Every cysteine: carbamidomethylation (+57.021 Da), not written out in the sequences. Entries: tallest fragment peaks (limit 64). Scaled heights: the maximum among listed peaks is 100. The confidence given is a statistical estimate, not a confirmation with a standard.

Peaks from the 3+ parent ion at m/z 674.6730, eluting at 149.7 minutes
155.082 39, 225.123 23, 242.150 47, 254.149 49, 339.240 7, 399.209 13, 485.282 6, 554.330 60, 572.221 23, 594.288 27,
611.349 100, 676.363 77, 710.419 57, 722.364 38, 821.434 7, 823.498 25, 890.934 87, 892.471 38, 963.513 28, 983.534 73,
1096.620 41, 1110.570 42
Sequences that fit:
  LQPTEEDVFAAVSHVHSR, fairly high
PTMs: none
Molecular formula: C88H136N26O29
Precursor error: +0.3 ppm
Explained intensity: 41%
Cleavages seen: 7 of 17
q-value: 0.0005
Organism: Pseudomonas putida
Neutral mass: 2020.997 Da
Peak annotations:
155.082 39 = ?, 225.123 23 = b2-NH3, 242.150 47 = b2, 254.149 49 = ?, 339.240 7 = ?, 399.209 13 = y3, 485.282 6 = ?, 554.330 60 = ?, 572.221 23 = int PTEED, 594.288 27 = y16+++,
611.349 100 = ?, 676.363 77 = ?, 710.419 57 = ?, 722.364 38 = y6, 821.434 7 = y7, 823.498 25 = ?, 890.934 87 = y16++, 892.471 38 = y8, 963.513 28 = y9, 983.534 73 = ?,
1096.620 41 = ?, 1110.570 42 = y10

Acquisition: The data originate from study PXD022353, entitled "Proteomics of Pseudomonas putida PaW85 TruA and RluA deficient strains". The analysed material came from Pseudomonas putida KT2440. Recorded for this sample: strain: PaW85 (KT2440 isogenic); material: whole cells; genotype: wild type; medium: M9 glucose + casamino acids; time: mid-log phase. The sample was digested using trypsin. The spectra were recorded on LTQ Orbitrap XL.